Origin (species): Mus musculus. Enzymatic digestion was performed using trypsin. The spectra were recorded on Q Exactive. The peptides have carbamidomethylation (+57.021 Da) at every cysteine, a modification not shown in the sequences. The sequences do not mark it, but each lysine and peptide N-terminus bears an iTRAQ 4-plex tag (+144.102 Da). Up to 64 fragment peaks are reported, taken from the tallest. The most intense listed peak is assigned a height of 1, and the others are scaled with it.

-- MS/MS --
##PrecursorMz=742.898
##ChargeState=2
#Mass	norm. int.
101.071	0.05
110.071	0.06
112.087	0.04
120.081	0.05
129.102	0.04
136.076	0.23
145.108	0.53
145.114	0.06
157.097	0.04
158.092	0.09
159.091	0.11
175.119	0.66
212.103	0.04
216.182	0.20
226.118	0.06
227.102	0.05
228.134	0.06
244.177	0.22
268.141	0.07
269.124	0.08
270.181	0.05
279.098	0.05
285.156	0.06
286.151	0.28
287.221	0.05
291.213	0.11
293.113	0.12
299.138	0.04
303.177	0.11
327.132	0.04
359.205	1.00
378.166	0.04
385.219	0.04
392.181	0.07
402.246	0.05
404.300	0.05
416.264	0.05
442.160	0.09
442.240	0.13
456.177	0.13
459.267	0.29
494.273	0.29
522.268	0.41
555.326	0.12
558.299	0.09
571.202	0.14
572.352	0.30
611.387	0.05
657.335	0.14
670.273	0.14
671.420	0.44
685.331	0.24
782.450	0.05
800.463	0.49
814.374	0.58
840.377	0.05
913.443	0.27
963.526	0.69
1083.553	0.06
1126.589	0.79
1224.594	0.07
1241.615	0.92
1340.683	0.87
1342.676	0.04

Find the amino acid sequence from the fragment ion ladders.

The precursor at m/z 742.898 with charge 2+ has a neutral mass of 1483.781 Da.

The y series is read from the C-terminus and starts from water plus a proton (19.018):
y1 175.119: +156.101 = R
y2 303.177: +128.058 = Q
y3 402.246: +99.069 = V
y4 459.267: +57.021 = G
y5 572.352: +113.085 = L/I
y6 671.420: +99.068 = V
y7 800.463: +129.043 = E
y8 963.526: +163.063 = Y
y9 1126.589: +163.063 = Y
y10 1241.615: +115.026 = D
From the last y ion up to MH+: 243.17 = V with the terminal +144.10

Starting from a proton (1.007), the b series reads from the N-terminus:
b1 244.177: +243.170 = V with the terminal +144.10
b2 359.205: +115.028 = D
b3 522.268: +163.063 = Y
b4 685.331: +163.063 = Y
b5 814.374: +129.043 = E
b6 913.443: +99.069 = V
b8 1083.553: +170.110 = a gap that could be A + V, or G + L/I
Gap from the last b ion to MH+ - H2O: 383.23 = a gap, not read here

Match: VDYYEVLGVQR, calculated mass 1483.779 Da. The steps do not tell L from I, so the letters chosen there are not shown by the ladders.

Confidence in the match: 0.99
Explained peaks: 175.119 [y1] | 303.177 [y2] | 402.246 [y3] | 459.267 [y4] | 572.352 [y5] | 671.420 [y6] | 800.463 [y7] | 963.526 [y8] | 1126.589 [y9] | 1241.615 [y10] | 244.177 [b1] | 359.205 [b2] | 522.268 [b3] | 685.331 [b4] | 814.374 [b5] | 913.443 [b6] | 1083.553 [b8] | 158.092 [y1-NH3] | 286.151 [y2-NH3] | 385.219 [y3-NH3] | 442.240 [y4-NH3] | 555.326 [y5-NH3] | 782.450 [y7-H2O] | 1224.594 [y10-NH3] | 216.182 [a1] | 494.273 [a3] | 657.335 [a4] | 129.102 [internal-GV-CO] | 157.097 [internal-GV] | 228.134 [internal-VQ] | 270.181 [internal-VLG] | 279.098 [internal-DY] | 285.156 [internal-GVQ] | 293.113 [internal-YE] | 299.138 [internal-YY-CO] | 327.132 [internal-YY] | 392.181 [internal-YEV] | 442.160 [internal-DYY] | 456.177 [internal-YYE] | 571.202 [internal-DYYE] | 101.071 [Q immonium] | 112.087 [R-NH3 immonium] | 136.076 [Y immonium] | 145.108 [whole tag]